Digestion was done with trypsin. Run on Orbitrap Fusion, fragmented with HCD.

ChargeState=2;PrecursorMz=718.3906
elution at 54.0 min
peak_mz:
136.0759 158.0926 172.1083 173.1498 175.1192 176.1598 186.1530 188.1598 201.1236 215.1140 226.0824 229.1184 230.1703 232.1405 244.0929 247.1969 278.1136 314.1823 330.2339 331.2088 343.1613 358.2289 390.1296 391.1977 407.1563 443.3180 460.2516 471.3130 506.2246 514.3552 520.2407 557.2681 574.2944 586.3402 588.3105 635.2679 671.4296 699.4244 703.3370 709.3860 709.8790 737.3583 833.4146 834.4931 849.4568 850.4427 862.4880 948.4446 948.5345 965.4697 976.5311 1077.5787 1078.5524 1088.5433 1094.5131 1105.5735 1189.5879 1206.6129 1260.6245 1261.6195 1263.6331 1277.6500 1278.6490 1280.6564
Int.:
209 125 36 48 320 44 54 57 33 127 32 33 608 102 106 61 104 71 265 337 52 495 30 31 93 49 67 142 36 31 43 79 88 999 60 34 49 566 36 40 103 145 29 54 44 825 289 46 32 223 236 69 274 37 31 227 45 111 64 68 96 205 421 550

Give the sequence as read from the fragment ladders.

From precursor m/z 718.3906 and charge 2+, the neutral mass comes to 1434.767 Da.

y series, read from the C-terminus, beginning at water plus a proton (19.018):
y1 175.1192: +156.1014 = R
y2 232.1405: +57.0213 = G
y3 331.2088: +99.0683 = V
y4 460.2516: +129.0428 = E
y5 574.2944: +114.0428 = N
y6 737.3583: +163.0639 = Y
y7 850.4427: +113.0844 = L/I
y8 965.4697: +115.0270 = D
y9 1078.5524: +113.0827 = L/I
Whole peptide (MH+) minus the last y ion: 357.22 = Q with the terminal +229.16

b series | from N-terminus | start H+ (1.007):
b1 358.2289: +357.2216 = Q with the terminal +229.16
b2 471.3130: +113.0841 = L/I
b3 586.3402: +115.0272 = D
b4 699.4244: +113.0842 = L/I
b5 862.4880: +163.0636 = Y
b6 976.5311: +114.0431 = N
b7 1105.5735: +129.0424 = E
From the final b ion to the full peptide (MH+, water subtracted): 312.19 = maybe R + R

The matching peptide is [+229.1629]-QLDIYNEVGR; 1434.767 Da is its calculated mass. Telling L from I takes more than these masses.

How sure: secure
Ion assignments:
immonium Y: 136.0759
y1-NH3: 158.0926
y1: 175.1192
internal LD-CO: 201.1236
y2-NH3: 215.1140
internal NE-H2O: 226.0824
internal LD: 229.1184
cleaved tag: 230.1703
y2: 232.1405
internal NE: 244.0929
internal YN: 278.1136
y3-NH3: 314.1823
a1: 330.2339
y3: 331.2088
internal NEV: 343.1613
b1: 358.2289
internal IYN: 391.1977
internal YNE: 407.1563
a2: 443.3180
y4: 460.2516
b2: 471.3130
internal DIYN: 506.2246
internal IYNE: 520.2407
y5-NH3: 557.2681
y5: 574.2944
b3: 586.3402
a4: 671.4296
b4: 699.4244
prec-H2O^2+: 709.3860
prec-NH3^2+: 709.8790
y6: 737.3583
y7-NH3: 833.4146
a5: 834.4931
y7: 850.4427
b5: 862.4880
y8-NH3: 948.4446
a6: 948.5345
y8: 965.4697
b6: 976.5311
a7: 1077.5787
y9: 1078.5524
b7-NH3: 1088.5433
b7: 1105.5735